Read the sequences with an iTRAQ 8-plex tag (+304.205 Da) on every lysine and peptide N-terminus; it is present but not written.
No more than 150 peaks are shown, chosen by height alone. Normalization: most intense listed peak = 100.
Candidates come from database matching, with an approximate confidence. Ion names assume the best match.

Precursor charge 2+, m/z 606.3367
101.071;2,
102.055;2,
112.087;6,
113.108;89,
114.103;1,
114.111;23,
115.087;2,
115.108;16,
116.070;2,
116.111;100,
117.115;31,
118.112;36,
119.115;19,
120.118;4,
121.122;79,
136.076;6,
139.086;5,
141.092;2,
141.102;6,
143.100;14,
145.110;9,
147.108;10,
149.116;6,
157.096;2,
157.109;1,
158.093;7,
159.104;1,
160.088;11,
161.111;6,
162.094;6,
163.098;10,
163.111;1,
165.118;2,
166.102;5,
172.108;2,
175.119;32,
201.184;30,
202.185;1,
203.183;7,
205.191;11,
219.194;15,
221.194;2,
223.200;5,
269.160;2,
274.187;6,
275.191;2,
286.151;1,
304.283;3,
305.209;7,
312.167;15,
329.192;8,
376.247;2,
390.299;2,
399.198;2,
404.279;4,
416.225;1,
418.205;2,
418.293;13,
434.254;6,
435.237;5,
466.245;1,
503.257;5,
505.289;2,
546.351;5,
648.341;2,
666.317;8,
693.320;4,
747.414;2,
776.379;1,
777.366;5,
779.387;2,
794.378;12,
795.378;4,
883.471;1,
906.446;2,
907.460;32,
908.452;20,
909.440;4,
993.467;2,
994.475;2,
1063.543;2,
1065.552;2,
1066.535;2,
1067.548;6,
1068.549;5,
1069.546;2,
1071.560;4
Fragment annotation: 175.119: y1 | 329.192: y3 | 416.225: y4 | 503.257: y5 | 666.317: y6 | 794.378: y7 | 418.293: b1 | 546.351: b2 | 883.471: b5 | 157.109: y1-H2O | 158.093: y1-NH3 | 312.167: y3-NH3 | 399.198: y4-NH3 | 776.379: y7-H2O | 390.299: a1 | 101.071: imm Q | 112.087: imm R-NH3 | 136.076: imm Y | 113.108: tag reporter | 114.103: tag reporter | 114.111: tag reporter | 115.108: tag reporter | 116.111: tag reporter | 117.115: tag reporter | 118.112: tag reporter | 119.115: tag reporter | 120.118: tag reporter | 121.122: tag reporter | 795.378: y7 isotope
Top candidate: LQYSSPGR (near certain, 99%)
Modified residues: only the fixed ones
Calculated monoisotopic mass: 1210.6613 Da
Backbone bonds with an ion: 6 of 7
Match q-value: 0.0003
Order not shown by the fragments: P6-G7

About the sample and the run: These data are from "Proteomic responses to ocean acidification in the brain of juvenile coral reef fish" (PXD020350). The sample comes from Acanthochromis polyacanthus. The peptides result from digestion with trypsin. Instrument used: Q Exactive HF.